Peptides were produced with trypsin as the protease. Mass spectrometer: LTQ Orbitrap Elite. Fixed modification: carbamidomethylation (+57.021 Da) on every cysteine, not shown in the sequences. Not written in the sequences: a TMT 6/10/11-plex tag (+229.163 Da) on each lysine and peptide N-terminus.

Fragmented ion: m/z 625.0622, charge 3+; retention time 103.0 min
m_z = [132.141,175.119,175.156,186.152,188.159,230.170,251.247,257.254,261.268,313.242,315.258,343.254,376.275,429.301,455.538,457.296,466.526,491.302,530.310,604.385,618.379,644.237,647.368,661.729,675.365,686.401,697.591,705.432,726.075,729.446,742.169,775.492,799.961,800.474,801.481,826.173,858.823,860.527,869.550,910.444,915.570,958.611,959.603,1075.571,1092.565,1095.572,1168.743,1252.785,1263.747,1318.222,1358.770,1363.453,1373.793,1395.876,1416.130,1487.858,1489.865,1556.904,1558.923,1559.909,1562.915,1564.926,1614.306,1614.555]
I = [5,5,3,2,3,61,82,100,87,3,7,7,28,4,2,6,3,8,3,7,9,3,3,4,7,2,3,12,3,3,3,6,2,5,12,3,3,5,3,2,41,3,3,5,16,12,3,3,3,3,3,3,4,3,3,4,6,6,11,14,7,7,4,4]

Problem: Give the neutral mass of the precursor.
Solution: Taking the proton mass 1.00728 off the m/z and then multiplying by 3 gives 1872.165 Da.

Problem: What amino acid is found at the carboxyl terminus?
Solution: Lysine (K).

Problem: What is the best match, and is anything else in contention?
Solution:
1) LNSGKPITIDK	99%

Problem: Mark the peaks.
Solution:
m/z 376.275: y1 +K
m/z 491.302: y2 +D
m/z 604.385: y3 +I
m/z 705.432: y4 +T
m/z 915.570: y6 +PI
m/z 343.254: b1 +L
m/z 457.296: b2 +N
m/z 958.611: b5 +SGK
m/z 1168.743: b7 +PI
m/z 315.258: a1
m/z 429.301: a2
m/z 230.170: tag ion